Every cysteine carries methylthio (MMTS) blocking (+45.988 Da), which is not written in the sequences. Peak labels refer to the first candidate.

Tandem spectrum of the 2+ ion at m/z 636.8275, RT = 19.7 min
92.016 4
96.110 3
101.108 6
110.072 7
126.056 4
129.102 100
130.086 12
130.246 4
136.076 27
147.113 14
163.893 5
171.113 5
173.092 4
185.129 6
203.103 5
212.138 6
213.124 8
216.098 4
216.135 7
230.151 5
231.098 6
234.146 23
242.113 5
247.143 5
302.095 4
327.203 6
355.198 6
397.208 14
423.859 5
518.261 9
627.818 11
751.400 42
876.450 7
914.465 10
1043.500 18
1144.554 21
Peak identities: 101.11 [a1]; 129.10 [y1-H2O]; 130.09 [y1-NH3]; 147.11 [y1]; 212.14 [b2-H2O]; 213.12 [b2-NH3]; 216.14 [y2-H2O]; 230.15 [b2]; 234.15 [y2]; 327.20 [b3]; 397.21 [b8-NH3++]; 627.82 [prec-H2O++]; 1043.50 [y10]; 1144.55 [y11]
Match: KTPTPTPSNDSK
Conf.: fairly confident
PTMs: none | Molecular formula: C53H89N15O21 | Monoisotopic mass: 1271.6357 Da | Precursor error: +3.7 ppm | Bonds covered: 5 of 11 | Measured neutral mass: 1271.640 Da

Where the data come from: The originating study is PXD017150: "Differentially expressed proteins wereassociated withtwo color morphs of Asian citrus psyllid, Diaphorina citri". Derived from Diaphorina citri. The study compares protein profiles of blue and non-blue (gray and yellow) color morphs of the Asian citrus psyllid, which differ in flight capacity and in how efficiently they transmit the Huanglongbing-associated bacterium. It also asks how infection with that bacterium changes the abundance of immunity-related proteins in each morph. Peptides were generated by digestion with trypsin. Instrument for these spectra: Q Exactive.